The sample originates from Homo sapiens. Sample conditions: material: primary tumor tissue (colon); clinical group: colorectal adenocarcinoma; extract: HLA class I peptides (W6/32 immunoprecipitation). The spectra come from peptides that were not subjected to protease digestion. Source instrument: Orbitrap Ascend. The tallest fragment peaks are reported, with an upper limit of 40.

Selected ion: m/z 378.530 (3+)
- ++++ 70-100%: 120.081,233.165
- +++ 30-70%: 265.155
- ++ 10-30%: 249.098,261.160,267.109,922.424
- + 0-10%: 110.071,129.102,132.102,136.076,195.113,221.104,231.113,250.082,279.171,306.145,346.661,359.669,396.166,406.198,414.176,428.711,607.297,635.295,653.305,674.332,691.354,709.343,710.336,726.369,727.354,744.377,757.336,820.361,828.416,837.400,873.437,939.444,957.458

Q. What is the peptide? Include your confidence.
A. EHFKGQQFL (confident)

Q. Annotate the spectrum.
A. 132.10: y1 | 279.17: y2 | 267.11: b2 | 414.18: b3 | 727.35: b6 | 261.16: y2-H2O | 249.10: b2-H2O | 396.17: b3-H2O | 709.34: b6-H2O | 837.40: b7-H2O | 110.07: Imm-H | 120.08: Imm-F

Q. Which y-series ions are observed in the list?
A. y1 and y2.